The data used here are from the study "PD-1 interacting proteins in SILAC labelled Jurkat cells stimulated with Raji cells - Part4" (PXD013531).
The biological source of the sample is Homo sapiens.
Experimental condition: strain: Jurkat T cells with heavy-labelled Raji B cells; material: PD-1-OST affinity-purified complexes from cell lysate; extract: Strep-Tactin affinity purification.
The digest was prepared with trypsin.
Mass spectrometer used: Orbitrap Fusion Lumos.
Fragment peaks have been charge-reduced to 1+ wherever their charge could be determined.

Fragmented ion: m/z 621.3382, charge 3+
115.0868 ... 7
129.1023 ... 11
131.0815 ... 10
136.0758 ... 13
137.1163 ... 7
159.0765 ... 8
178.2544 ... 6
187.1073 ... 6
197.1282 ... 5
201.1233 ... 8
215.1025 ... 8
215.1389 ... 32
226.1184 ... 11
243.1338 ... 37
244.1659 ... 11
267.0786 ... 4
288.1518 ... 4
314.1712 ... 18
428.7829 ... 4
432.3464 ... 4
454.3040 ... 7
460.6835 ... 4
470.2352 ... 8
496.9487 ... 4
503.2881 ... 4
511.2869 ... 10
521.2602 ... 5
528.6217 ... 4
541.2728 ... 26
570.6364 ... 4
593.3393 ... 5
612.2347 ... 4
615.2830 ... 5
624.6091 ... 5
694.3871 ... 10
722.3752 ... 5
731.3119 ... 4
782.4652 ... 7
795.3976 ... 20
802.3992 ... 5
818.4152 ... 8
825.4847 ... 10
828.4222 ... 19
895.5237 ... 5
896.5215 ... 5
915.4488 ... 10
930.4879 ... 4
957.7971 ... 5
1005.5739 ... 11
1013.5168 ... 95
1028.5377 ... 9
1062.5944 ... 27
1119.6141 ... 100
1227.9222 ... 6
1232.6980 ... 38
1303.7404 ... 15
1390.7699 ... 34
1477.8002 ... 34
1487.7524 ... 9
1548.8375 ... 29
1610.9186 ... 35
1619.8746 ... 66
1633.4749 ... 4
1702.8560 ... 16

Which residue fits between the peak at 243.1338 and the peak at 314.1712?
The spacing comes out at 71.0374. That corresponds to alanine (A), residue mass 71.0371.

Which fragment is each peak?
593.3393 y5
694.3871 y6
1005.5739 y9
503.2881 y9++
1062.5944 y10
1119.6141 y11
1232.6980 y12
1303.7404 y13
1390.7699 y14
1477.8002 y15
1548.8375 y16
1619.8746 y17
243.1338 b2
314.1712 b3
215.1389 a2
131.0815 AS-CO internal
159.0765 AS internal
201.1233 VT internal

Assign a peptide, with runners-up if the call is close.
LEAASSALGGPTLTHAVTR[+10.0083] [very high, 99%]

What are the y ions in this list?
y5, y6, y9, y10, y11, y12, y13, y14, y15, y16 and y17.

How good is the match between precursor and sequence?
m/z calculated: 621.3384. Resulting error: -0.3 ppm.

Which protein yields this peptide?
Ubiquitin carboxyl-terminal hydrolase 24 (USP24, Q9UPU5), residues 877 to 895.